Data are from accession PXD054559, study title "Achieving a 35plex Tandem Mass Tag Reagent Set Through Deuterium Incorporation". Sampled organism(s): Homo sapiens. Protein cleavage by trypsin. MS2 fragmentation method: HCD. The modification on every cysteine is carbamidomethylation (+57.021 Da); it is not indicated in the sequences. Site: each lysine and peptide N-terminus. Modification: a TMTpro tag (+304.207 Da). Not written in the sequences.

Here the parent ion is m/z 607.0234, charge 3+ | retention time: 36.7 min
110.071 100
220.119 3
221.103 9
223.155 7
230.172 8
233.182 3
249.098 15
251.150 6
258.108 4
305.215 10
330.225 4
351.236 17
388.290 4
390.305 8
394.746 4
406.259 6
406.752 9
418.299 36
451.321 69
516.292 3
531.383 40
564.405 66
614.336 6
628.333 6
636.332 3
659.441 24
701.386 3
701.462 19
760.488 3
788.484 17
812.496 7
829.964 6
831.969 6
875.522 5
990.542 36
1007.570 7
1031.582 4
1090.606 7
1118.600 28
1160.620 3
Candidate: LIQESDQHLK
Chance of being right: 0.99
Modified residues: only the fixed ones; Elemental formula: C68[13C]14H137N17[15N]4O24; Mass error: -0.7 ppm; Matched intensity: 87%; Cleavages seen: 9 of 9; Source protein: Transcription elongation regulator 1 (TCERG1, O14776); Location: 1036-1045; Protein's organism: Homo sapiens; Residues whose order the peaks leave open: none
Peak assignments: immonium H (110.07) | y1 (451.32) | y2 (564.41) | b2 (531.38) | b1 (418.30) | b6 (990.54) | b7 (1118.60) | b3 (659.44) | y3 (701.46) | y3^2 (351.24) | b4 (788.48) | whole tag (305.22) | y4-NH3^2 (406.75) | a1 (390.31) | a7 (1090.61) | y4-NH3 (812.50) | int. HL-CO (223.16) | int. HL (251.15) | b8^2 (628.33) | b5 (875.52) | y6 (1031.58) | int. QE (258.11) | a4 (760.49) | y8-NH3^2 (636.33) | y9^2 (701.39) | y6^2 (516.29) | y7 (1160.62)